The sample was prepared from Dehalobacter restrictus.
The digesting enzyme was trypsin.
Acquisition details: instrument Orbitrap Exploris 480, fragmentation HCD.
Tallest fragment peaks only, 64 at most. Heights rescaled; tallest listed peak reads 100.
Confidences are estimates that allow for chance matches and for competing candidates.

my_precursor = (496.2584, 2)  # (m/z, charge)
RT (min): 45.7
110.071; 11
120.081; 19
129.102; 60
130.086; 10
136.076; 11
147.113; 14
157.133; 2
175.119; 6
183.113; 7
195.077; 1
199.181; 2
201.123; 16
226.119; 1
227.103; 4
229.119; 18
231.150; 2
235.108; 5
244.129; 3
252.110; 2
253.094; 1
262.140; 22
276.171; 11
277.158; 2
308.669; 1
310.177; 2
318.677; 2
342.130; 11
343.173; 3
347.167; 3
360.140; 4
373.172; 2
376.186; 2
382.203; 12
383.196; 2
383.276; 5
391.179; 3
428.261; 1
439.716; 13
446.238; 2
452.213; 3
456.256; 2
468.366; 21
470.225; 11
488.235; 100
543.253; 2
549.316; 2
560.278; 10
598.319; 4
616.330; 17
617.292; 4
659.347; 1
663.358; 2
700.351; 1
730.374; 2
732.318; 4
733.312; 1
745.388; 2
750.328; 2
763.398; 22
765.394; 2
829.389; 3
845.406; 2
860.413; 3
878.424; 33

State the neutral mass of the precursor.
Take the m/z, subtract 1.00728, multiply what remains by 2, and you get 990.502 Da.

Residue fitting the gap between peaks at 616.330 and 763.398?
A gap of 147.068 fits phenylalanine (F), residue mass 147.068.

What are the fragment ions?
y1 +K at 147.113 | y2 +D at 262.140 | y3 +E at 391.179 | y4 +P at 488.235 | y5 +K at 616.330 | y5²⁺ at 308.669 | y6 +F at 763.398 | y6²⁺ at 382.203 | y7 +D at 878.424 | y7²⁺ at 439.716 | b2 +ID at 229.119 | b3 +F at 376.186 | b6 +KPE at 730.374 | b7 +D at 845.406 | y1-H2O at 129.102 | y1-NH3 at 130.086 | y2-H2O at 244.129 | y3-H2O at 373.172 | y4-H2O at 470.225 | y5-H2O at 598.319 | y6-H2O at 745.388 | y7-H2O at 860.413 | a2 at 201.123 | int PE at 227.103 | int FK at 276.171 | int PED at 342.130 | immonium F at 120.081

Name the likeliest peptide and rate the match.
IDFKPEDK
Conf.: very strong
Alternatives: n/a

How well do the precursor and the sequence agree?
A theoretical m/z of 496.2584 puts the error at 0.0 ppm.

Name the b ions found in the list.
b2, b3, b6 and b7.

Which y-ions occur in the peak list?
y1, y2, y3, y4, y5, y6 and y7.